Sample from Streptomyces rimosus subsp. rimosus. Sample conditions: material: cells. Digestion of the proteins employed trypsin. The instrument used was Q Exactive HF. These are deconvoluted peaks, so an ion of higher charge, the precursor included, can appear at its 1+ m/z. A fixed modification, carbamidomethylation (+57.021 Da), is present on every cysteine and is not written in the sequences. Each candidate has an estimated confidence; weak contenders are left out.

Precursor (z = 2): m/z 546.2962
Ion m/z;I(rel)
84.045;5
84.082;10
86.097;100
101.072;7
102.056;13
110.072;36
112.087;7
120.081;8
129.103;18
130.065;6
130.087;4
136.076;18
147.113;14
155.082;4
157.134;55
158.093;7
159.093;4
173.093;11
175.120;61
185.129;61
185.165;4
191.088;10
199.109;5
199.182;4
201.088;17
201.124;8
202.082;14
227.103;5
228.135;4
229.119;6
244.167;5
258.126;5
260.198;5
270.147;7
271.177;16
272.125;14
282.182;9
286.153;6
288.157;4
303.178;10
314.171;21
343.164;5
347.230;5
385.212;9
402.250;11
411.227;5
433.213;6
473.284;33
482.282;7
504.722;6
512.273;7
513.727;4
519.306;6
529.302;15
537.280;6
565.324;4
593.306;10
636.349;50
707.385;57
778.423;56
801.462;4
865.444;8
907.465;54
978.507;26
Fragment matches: 175.12 y1 | 303.18 y2 | 402.25 y3 | 473.28 y4 | 636.35 y5 | 707.39 y6 | 778.42 y7 | 907.47 y8 | 978.51 y9 | 185.13 b2 | 314.17 b3 | 385.21 b4 | 158.09 y1-NH3 | 286.15 y2-NH3 | 157.13 a2 | 173.09 AE-CO internal | 201.09 AE internal | 228.14 VQ internal | 272.13 AEA internal | 343.16 AEAA internal | 84.05 imm. E-H2O | 86.10 imm. L/I | 101.07 imm. Q | 102.06 imm. E | 112.09 imm. R-NH3 | 136.08 imm. Y
Peptide call: LAEAAYAVQR (99%)
Mods: none
Monoisotopic mass: 1090.5771 Da
Precursor mass error: +0.7 ppm
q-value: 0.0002
Taxon: Streptomyces rimosus
Observed mass: 1090.578 Da
Stretches of unproven order: none